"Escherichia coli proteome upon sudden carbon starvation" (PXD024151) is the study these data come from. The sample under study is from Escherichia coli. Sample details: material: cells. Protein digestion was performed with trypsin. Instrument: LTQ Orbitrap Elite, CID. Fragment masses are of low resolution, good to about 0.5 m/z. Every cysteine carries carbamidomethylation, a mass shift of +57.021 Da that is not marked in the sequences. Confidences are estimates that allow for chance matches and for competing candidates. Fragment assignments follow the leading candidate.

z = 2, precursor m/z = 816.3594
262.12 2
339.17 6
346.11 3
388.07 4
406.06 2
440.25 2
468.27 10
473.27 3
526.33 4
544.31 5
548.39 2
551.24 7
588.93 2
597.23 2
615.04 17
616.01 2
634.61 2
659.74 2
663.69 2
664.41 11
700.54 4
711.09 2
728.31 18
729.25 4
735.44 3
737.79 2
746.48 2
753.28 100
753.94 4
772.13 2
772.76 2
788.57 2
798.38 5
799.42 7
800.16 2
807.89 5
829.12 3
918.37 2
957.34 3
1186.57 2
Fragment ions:
262.12 y2 +DK
829.12 y7
957.34 y8 +Q
346.11 b3 +TED
918.37 b8
544.31 b5-H2O
First choice: TEDTDLQDDSHIDK
Estimated confidence: fairly high
Next best: none
Mods: none
Chemical formula: C65H102N18O31
Calculated mass: 1630.6958 Da
Precursor mass error: +5.1 ppm
Bonds covered: 5 of 13
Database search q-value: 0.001
Source protein: Na(+)/H(+) antiporter NhaB (nhaB, P0AFA8)
Protein's organism: Escherichia coli
Measured neutral mass: 1630.704 Da